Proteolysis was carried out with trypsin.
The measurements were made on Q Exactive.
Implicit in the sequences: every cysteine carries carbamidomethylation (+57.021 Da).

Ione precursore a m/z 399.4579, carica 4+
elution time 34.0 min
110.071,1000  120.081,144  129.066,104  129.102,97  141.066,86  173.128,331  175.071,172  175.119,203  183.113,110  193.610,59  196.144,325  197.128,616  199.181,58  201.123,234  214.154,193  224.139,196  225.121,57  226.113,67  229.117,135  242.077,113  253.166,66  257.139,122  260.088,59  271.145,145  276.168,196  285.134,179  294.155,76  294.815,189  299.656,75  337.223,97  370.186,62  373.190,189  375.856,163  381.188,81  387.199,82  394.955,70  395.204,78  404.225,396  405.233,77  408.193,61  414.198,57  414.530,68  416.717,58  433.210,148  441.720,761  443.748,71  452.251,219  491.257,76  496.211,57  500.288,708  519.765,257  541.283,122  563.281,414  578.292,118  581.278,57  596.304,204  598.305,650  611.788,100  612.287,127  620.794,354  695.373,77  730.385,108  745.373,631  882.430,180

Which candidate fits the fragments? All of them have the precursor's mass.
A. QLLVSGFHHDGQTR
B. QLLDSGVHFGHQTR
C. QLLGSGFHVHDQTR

B, namely QLLDSGVHFGHQTR. Per candidate, the matched b and y ions number 6 for A, 19 for B and 6 for C.

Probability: 99%
Labelled peaks: Imm-H at 110.07; Imm-F at 120.08; y1 at 175.12; y3-18^2 at 193.61; internal-LD-28 at 201.12; a2 at 214.15; b2-18 at 224.14; b2-17 at 225.12; internal-LD at 229.12; internal-DSG-18 at 242.08; internal-HF-28 at 257.14; internal-DSG at 260.09; y4^2 at 271.15; y2 at 276.17; internal-HF at 285.13; internal-GVH at 294.16; y7^3 at 294.82; y5^2 at 299.66; b3-18 at 337.22; y6^2 at 373.19; y10^3 at 375.86; internal-SGVH at 381.19; y3-17 at 387.20; precursor-18^4 at 394.96; precursor-17^4 at 395.20; y3 at 404.23; y11^3 at 414.20; y11^3 iso1 at 414.53; b8-18^2 at 416.72; y7-17^2 at 433.21; y7^2 at 441.72; b4-18 at 452.25; y8^2 at 491.26; y9^2 at 519.77; y4 at 541.28; y10^2 at 563.28; y5-17 at 581.28; b11^2 at 596.30; y5 at 598.31; y11-18^2 at 611.79; y11-17^2 at 612.29; y11^2 at 620.79; b7-18 at 695.37; y6 at 745.37; y7 at 882.43